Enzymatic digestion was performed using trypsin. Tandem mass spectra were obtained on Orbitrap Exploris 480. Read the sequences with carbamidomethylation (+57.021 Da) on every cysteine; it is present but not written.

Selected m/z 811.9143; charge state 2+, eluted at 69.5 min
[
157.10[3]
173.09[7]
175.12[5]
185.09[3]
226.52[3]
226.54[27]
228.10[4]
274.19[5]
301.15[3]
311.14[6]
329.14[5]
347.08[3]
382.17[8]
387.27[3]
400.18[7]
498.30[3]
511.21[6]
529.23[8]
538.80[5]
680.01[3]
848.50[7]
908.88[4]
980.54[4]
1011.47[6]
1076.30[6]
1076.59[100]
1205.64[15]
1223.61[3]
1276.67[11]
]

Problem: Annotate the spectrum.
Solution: 175.12 is y1; 274.19 is y2; 387.27 is y3; 848.50 is y7; 1076.59 is y9; 538.80 is y9²⁺; 1205.64 is y10; 1276.67 is y11; 228.10 is b3-H2O; 329.14 is b4-H2O; 400.18 is b5-H2O; 529.23 is b6-H2O; 173.09 is TA internal

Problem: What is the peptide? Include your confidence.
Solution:
1. SGTTAEPMANYLIVR, almost certain, 99%

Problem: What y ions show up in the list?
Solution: y1, y2, y3, y7, y9, y10 and y11.

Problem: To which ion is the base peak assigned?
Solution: It is y9 at m/z 1076.59: the last 9 residues (PMANYLIVR), charge 1+.

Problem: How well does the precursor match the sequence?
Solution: We calculate m/z 811.9140, so the error is +0.4 ppm.